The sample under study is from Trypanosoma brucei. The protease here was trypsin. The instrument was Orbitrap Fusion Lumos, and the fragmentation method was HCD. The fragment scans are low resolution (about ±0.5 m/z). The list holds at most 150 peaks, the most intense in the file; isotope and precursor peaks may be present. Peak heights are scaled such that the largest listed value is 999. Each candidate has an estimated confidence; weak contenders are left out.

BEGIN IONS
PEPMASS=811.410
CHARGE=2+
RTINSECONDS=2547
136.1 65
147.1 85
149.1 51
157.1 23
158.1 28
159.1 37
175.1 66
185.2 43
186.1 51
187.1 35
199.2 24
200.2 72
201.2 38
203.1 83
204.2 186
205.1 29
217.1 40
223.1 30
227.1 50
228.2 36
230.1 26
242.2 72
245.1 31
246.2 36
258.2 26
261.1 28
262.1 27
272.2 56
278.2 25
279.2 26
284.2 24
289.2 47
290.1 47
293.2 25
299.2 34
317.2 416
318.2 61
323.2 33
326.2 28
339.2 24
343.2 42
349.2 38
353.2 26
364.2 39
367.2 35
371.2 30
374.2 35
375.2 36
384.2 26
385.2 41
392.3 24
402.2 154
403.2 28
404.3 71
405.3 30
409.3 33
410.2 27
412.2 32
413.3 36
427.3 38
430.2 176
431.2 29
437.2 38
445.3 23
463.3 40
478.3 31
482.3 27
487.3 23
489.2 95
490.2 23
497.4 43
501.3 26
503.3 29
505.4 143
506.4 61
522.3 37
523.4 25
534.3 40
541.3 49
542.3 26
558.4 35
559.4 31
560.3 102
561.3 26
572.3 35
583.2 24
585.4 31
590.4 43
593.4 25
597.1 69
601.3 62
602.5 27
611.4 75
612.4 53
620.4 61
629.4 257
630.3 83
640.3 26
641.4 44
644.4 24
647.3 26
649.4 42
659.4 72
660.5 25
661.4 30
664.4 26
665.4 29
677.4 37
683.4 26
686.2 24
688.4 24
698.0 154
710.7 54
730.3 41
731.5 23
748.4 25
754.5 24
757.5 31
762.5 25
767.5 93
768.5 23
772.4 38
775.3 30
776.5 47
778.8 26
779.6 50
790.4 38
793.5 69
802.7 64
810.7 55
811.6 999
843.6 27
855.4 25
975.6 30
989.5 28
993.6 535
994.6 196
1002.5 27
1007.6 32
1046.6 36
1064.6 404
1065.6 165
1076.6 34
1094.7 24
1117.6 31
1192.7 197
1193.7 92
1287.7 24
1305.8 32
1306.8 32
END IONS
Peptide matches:
  SDNLKAPEFDTSLGK, probability 0.99
Elemental formula: C70H112N18O26
Bond coverage: 11 of 14
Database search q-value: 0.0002
Organism: Trypanosoma brucei
Observed mass: 1620.805 Da
Stretches of unproven order: S1-D2, P7-E8, S12-L13
Identified fragments: 147.1 y1, 204.2 y2, 404.3 y4, 505.4 y5, 620.4 y6, 767.5 y7, 993.6 y9, 497.4 y9^2, 1064.6 y10, 1192.7 y11, 597.1 y11^2, 710.7 y13^2, 203.1 b2, 317.2 b3, 430.2 b4, 558.4 b5, 629.4 b6, 855.4 b8, 1002.5 b9, 1117.6 b10, 487.3 y5-H2O, 975.6 y9-H2O, 1046.6 y10-H2O, 185.2 b2-H2O, 299.2 b3-H2O, 412.2 b4-H2O, 413.3 b4-NH3, 541.3 b5-NH3, 611.4 b6-H2O, 175.1 a2, 289.2 a3, 402.2 a4, 802.7 p-H2O^2, 431.2 b4 iso1, 506.4 y5 iso1, 630.3 b6 iso1, 768.5 y7 iso1, 994.6 y9 iso1, 1065.6 y10 iso1, 1193.7 y11 iso1